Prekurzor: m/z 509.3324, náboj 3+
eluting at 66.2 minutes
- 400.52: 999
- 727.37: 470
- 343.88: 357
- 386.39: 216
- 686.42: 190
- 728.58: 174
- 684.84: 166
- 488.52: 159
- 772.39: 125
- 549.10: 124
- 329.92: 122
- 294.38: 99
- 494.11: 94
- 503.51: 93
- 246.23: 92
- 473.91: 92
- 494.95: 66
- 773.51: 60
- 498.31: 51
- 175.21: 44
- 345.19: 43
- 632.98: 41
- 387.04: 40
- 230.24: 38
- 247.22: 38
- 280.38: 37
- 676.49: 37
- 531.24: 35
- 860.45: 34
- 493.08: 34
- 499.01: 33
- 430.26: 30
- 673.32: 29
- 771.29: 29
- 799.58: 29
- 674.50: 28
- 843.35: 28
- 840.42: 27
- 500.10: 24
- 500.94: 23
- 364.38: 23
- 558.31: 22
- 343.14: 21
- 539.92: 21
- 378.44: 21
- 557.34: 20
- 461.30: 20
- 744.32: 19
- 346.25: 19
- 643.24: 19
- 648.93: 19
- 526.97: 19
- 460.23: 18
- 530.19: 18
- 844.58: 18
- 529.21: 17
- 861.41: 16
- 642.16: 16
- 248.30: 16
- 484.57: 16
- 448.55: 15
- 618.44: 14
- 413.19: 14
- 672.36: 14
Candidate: [TMT6plex]-K[TMT6plex]VIPVTPASR
Estimated confidence: firm, 99%
Molecular formula: C64[13C]8H126N16[15N]2O17
Precursor error: -0.2 ppm
Intensity explained: 54%
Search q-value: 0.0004
Taxon: Paratrimastix pyriformis
Residues whose order the peaks leave open: P4-V5, P7-A8
Ions assigned: 400.52 [b3++]; 727.37 [y7]; 343.88 [b2++]; 686.42 [b2]; 549.10 [b6++]; 294.38 [b1++]; 503.51 [precursor-H2O+++]; 498.31 [b5++]; 175.21 [y1]; 632.98 [b8++]; 676.49 [b9++]; 531.24 [y5]; 430.26 [y4]; 799.58 [b3]; 840.42 [y8]; 364.38 [y7++]

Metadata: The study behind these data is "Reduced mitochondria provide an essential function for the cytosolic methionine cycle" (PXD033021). Biological source: Paratrimastix pyriformis. Recorded for this sample: material: cells; tmt channels: differential centrifugation subcellular fractions (LOPIT). enzyme=trypsin. Data were collected with CID fragmentation on Orbitrap Fusion. The fragment scans are low resolution (about ±0.5 m/z).